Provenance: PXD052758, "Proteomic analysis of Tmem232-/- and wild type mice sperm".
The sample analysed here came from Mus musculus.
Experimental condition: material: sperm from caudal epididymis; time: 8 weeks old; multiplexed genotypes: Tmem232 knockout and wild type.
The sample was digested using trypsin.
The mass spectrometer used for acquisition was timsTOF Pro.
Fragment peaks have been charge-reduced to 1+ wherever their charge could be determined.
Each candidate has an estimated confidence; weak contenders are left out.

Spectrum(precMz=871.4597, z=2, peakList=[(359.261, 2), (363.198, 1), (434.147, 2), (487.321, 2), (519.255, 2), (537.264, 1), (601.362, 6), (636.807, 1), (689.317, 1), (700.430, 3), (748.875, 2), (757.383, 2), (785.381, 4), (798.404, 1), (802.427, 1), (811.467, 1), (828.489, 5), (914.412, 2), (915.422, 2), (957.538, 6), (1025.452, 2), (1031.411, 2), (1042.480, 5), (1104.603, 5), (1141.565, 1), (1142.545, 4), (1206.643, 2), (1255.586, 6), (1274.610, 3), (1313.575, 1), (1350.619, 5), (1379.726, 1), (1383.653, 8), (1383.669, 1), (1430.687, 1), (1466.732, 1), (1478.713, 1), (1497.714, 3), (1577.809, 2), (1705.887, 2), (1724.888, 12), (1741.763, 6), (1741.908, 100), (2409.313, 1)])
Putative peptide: KFSSSTFEQVNQLVK
P(correct): 99%
Molecular formula: C78H124N20O25
Share of listed intensity explained: 78%
Backbone bonds with an ion: 12 of 14
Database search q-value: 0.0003
Protein match: Vitamin D-binding protein (Gc, P21614)
Protein positions: 51-65
Precursor neutral mass: 1740.905 Da
Peak identities: 359.26 (y3), 487.32 (y4), 601.36 (y5), 700.43 (y6), 828.49 (y7), 957.54 (y8), 1104.60 (y9), 1379.73 (y12), 1466.73 (y13), 363.20 (b3), 537.26 (b5), 785.38 (b7), 914.41 (b8), 1042.48 (b9), 1141.57 (b10), 1255.59 (b11), 1383.65 (b12), 748.88 (b13++), 798.40 (b14++), 811.47 (y7-NH3), 519.26 (b5-H2O), 1025.45 (b9-NH3), 1478.71 (b13-H2O), 1577.81 (b14-H2O), 757.38 (a7), 1741.91 (prec), 915.42 (b8 13C)